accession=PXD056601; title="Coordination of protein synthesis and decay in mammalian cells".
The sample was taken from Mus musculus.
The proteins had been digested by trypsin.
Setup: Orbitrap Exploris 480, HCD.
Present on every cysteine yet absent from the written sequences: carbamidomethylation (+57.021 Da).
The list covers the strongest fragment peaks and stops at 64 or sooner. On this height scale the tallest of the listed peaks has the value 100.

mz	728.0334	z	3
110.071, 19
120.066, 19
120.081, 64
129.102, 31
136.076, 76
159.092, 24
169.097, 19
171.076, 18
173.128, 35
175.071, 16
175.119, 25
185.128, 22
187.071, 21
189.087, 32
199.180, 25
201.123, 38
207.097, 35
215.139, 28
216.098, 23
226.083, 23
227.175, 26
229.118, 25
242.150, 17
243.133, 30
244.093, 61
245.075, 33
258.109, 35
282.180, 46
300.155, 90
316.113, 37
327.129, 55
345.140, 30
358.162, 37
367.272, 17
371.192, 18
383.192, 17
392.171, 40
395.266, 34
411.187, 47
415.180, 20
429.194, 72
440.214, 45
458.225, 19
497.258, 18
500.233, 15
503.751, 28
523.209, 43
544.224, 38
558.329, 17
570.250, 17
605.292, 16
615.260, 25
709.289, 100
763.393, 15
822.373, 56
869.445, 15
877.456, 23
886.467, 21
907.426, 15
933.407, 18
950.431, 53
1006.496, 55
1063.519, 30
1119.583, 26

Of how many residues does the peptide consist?
19 residues in total.

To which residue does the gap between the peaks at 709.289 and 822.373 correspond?
The spacing of 113.084 matches leucine or isoleucine (L/I), whose residue mass is 113.084.

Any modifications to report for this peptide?
None to report.

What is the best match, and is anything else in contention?
VPHATGSLNELLQLWMGCR - confident

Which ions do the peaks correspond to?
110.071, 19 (immonium H)
120.066, 19 (none)
120.081, 64 (none)
129.102, 31 (none)
136.076, 76 (none)
159.092, 24 (immonium W)
169.097, 19 (none)
171.076, 18 (none)
173.128, 35 (none)
175.071, 16 (none)
175.119, 25 (y1)
185.128, 22 (none)
187.071, 21 (none)
189.087, 32 (none)
199.180, 25 (none)
201.123, 38 (none)
207.097, 35 (none)
215.139, 28 (none)
216.098, 23 (none)
226.083, 23 (none)
227.175, 26 (none)
229.118, 25 (none)
242.150, 17 (none)
243.133, 30 (none)
244.093, 61 (none)
245.075, 33 (none)
258.109, 35 (none)
282.180, 46 (none)
300.155, 90 (none)
316.113, 37 (none)
327.129, 55 (none)
345.140, 30 (none)
358.162, 37 (none)
367.272, 17 (none)
371.192, 18 (none)
383.192, 17 (none)
392.171, 40 (y3)
395.266, 34 (none)
411.187, 47 (none)
415.180, 20 (none)
429.194, 72 (none)
440.214, 45 (none)
458.225, 19 (none)
497.258, 18 (none)
500.233, 15 (none)
503.751, 28 (b10++)
523.209, 43 (y4)
544.224, 38 (none)
558.329, 17 (none)
570.250, 17 (none)
605.292, 16 (none)
615.260, 25 (none)
709.289, 100 (y5)
763.393, 15 (none)
822.373, 56 (y6)
869.445, 15 (none)
877.456, 23 (b9)
886.467, 21 (none)
907.426, 15 (none)
933.407, 18 (y7-NH3)
950.431, 53 (y7)
1006.496, 55 (b10)
1063.519, 30 (y8)
1119.583, 26 (b11)

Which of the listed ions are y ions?
y1, y3, y4, y5, y6, y7 and y8.

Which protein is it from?
Integrator complex subunit 5 (Ints5, Q8CHT3), residues 166 to 184.